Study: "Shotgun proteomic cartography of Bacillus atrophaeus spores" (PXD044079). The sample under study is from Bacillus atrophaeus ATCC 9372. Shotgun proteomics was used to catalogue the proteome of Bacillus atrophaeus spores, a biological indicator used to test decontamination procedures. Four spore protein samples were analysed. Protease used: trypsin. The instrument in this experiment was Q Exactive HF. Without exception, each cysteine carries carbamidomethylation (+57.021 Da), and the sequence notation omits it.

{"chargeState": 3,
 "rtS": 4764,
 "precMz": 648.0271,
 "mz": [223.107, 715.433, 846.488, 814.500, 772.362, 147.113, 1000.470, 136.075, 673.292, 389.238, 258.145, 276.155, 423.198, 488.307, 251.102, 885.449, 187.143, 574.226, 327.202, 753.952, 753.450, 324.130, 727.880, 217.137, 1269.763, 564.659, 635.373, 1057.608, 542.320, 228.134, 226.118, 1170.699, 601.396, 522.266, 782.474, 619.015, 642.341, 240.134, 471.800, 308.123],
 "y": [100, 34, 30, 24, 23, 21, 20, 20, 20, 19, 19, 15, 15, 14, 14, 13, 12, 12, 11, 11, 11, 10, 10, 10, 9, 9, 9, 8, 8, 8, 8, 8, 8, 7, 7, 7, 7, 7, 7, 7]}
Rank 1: SYGEHVVLDKVNIVIEK, high
Formula: C88H144N22O27 | Calculated monoisotopic mass: 1941.0571 Da | Precursor mass error: +1.2 ppm | Cleavages seen: 16 of 16 | Source protein: ABC transporter domain-containing protein (BATR1942_20275, A0ABM5M4A2) | Location: 13-29 | Protein's organism: Bacillus atrophaeus | Order not shown by the fragments: none
Annotated peaks: [(223.11, "a2"), (715.43, "y6"), (846.49, "y15²⁺"), (814.50, "y7"), (772.36, "b7"), (147.11, "y1"), (1000.47, "b9"), (136.08, "immonium Y"), (673.29, "b6"), (389.24, "y3"), (258.15, "y2-H2O"), (276.16, "y2"), (423.20, "GEHV internal"), (488.31, "y4"), (251.10, "b2"), (885.45, "b8"), (574.23, "b5"), (327.20, "VNI internal"), (753.95, "y13²⁺ iso1"), (753.45, "y13²⁺"), (324.13, "GEH internal"), (727.88, "b13²⁺"), (1269.76, "y11"), (564.66, "y15³⁺"), (1057.61, "y9"), (228.13, "NI internal"), (1170.70, "y10"), (601.40, "y5"), (619.02, "y16³⁺"), (642.34, "prec-NH3³⁺"), (471.80, "y8²⁺"), (308.12, "b3")]